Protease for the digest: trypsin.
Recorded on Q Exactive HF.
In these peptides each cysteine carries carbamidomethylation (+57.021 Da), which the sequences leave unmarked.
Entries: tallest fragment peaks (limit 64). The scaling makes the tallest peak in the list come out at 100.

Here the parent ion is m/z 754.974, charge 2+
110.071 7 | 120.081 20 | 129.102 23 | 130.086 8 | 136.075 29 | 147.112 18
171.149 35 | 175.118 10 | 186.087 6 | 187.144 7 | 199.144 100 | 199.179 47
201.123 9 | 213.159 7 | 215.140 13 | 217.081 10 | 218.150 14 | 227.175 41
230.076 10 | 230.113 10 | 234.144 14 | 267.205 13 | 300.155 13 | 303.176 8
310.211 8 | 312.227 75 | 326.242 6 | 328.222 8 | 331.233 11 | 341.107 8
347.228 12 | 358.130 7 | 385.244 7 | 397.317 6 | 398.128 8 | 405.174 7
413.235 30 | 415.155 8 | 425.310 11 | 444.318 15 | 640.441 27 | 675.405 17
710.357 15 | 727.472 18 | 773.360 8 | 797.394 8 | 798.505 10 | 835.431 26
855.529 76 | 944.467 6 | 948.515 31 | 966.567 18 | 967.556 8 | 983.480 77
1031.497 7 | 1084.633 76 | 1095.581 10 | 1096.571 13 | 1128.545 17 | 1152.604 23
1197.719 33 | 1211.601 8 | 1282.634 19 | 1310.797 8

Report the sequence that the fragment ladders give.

The precursor at m/z 754.974 with charge 2+ has a neutral mass of 1507.933 Da.

y series, C-terminal end first, starting from the mass of water plus a proton (19.018):
y1 147.112: +128.094 = K
y2 218.150: +71.038 = A
y3 331.233: +113.083 = L/I
y4 444.318: +113.085 = L/I
y6 640.441: +196.123 = a gap that could be P + V
y7 727.472: +87.031 = S
y8 798.505: +71.033 = A
y9 855.529: +57.024 = G
y11 1084.633: +229.104 = a gap that could be Q + T
y12 1197.719: +113.086 = L/I
y13 1310.797: +113.078 = L/I
Remaining mass between the last y ion and MH+: 198.14 = perhaps V + V

b-ion series, N-terminus onward, starting at 1.007 (a proton):
b2 199.144: +198.137 = perhaps V + V
b3 312.227: +113.083 = L/I
b4 425.310: +113.083 = L/I
b? 966.567: +541.257 = a gap (residues unknown)

Joining the ladders at b 966.567 and y 640.441: 97.06 = P
Joining the ladders at b 966.567 and y 444.318: 99.06 = V

These steps get as far as <gap 198.137>LL<gap 229.104>GASPVLLAK, leaving the gaps open. Any L could be I.

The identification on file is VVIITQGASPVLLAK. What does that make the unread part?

198.137 Da is VV, whose residues add up to 198.137.
229.104 Da is TQ, whose residues add up to 229.106.
Peptide mass: 1507.934 Da (calculated).

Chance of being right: 99%
Fragment ions: 129.102 [y1-H2O], 130.086 [y1-NH3], 147.112 [y1], 171.149 [a2], 186.087 [internal QG], 187.144 [internal IT-CO], 199.144 [b2], 201.123 [y2-NH3], 213.159 [internal VI], 215.140 [internal IT], 218.150 [y2], 230.113 [internal TQ], 310.211 [internal PVL], 312.227 [b3], 326.242 [internal VII], 328.222 [internal IIT], 331.233 [y3], 397.317 [a4], 425.310 [b4], 444.318 [y4], 640.441 [y6], 727.472 [y7], 798.505 [y8], 855.529 [y9], 966.567 [b10], 1084.633 [y11], 1197.719 [y12], 1310.797 [y13]
Probable second peptide in the scan: IIADIPIYGQSYR [z=2] - 175.118 [y1], 227.175 [b2], 773.360 [y6], 1096.571 [y9], 1211.601 [y10], 1282.634 [y11]